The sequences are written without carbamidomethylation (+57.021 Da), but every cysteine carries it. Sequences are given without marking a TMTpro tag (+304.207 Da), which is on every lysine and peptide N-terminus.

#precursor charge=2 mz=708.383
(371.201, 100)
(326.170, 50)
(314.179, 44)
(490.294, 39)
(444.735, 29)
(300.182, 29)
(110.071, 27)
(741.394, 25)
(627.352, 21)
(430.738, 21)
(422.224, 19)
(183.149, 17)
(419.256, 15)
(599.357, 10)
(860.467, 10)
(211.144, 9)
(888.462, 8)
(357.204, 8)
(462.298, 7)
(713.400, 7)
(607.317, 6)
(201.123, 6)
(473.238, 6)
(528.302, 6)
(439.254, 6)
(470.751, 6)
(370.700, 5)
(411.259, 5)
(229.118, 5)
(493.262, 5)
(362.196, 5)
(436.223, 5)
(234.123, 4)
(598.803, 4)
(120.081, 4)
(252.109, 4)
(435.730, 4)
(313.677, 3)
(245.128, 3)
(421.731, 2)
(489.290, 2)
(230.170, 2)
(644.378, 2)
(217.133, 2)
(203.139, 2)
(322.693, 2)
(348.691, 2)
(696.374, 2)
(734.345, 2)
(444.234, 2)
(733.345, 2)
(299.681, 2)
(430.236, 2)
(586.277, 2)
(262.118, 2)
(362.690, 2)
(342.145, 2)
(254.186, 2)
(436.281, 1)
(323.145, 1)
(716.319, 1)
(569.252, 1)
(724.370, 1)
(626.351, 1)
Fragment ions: 203.139: y2; 528.302: y5; 419.256: b1; 490.294: b2; 627.352: b3; 741.394: b4; 888.462: b5; 444.735: b5^2; 493.262: b6^2; 607.317: b8^2; 724.370: b4-17; 435.730: b5-18^2; 436.223: b5-17^2; 598.803: b8-17^2; 462.298: a2; 599.357: a3; 713.400: a4; 860.467: a5; 323.145: internal-AHN; 326.170: internal-PLD; 439.254: internal-PLDL; 473.238: internal-FPLD; 110.071: imm(H); 120.081: imm(F)
ID: NAHNFPLDLA, 99%
PTMs: only the fixed ones
Matched intensity: 47%
Cleavages seen: 7 of 9
From protein: Photosystem II protein D1 (psbA, P83755)
Residues: 335-344
Specificity: one end was not made by the enzyme

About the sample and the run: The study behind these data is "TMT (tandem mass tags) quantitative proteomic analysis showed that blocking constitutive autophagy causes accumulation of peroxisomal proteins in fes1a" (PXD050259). The biological source of the sample is Arabidopsis thaliana. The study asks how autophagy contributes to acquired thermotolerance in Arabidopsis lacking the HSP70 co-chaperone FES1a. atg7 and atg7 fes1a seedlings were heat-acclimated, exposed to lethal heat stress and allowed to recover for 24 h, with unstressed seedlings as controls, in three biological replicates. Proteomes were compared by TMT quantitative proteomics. The sample: material: seedlings; medium: MS solid medium. Proteolysis: trypsin. Acquired on Q Exactive HF with HCD.